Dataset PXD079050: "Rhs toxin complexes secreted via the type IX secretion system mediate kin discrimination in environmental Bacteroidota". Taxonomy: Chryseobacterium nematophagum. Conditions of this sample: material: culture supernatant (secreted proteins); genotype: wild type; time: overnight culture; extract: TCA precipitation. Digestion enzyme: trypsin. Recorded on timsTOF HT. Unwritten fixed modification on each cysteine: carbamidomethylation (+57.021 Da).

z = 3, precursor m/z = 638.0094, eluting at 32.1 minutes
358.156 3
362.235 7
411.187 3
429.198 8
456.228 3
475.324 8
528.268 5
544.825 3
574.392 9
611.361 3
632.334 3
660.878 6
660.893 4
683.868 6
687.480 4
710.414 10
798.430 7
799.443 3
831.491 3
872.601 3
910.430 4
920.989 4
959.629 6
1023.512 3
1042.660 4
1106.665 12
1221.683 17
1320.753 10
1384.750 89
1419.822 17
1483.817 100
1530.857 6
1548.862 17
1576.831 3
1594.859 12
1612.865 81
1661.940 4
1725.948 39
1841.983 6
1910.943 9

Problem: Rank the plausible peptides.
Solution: {"ADIEVYDM(+15.99)SGKLVISKK": 0.99}

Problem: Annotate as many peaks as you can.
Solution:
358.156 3 unknown
362.235 7 y3
411.187 3 b4-18
429.198 8 b4
456.228 3 unknown
475.324 8 y4
528.268 5 b5
544.825 3 y10-18^2
574.392 9 y5
611.361 3 unknown
632.334 3 precursor-17^3
660.878 6 unknown
660.893 4 unknown
683.868 6 y12-18^2
687.480 4 y6
710.414 10 unknown
798.430 7 y14-17^2
799.443 3 unknown
831.491 3 unknown
872.601 3 y8
910.430 4 unknown
920.989 4 y16^2
959.629 6 y9
1023.512 3 unknown
1042.660 4 y10-64
1106.665 12 y10
1221.683 17 y11
1320.753 10 y12-64
1384.750 89 y12
1419.822 17 y13-64
1483.817 100 y13
1530.857 6 unknown
1548.862 17 y14-64
1576.831 3 unknown
1594.859 12 y14-18
1612.865 81 y14
1661.940 4 y15-64
1725.948 39 y15
1841.983 6 unknown
1910.943 9 unknown

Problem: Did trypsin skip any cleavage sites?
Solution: Number missed: 2, directly after K11 and K16.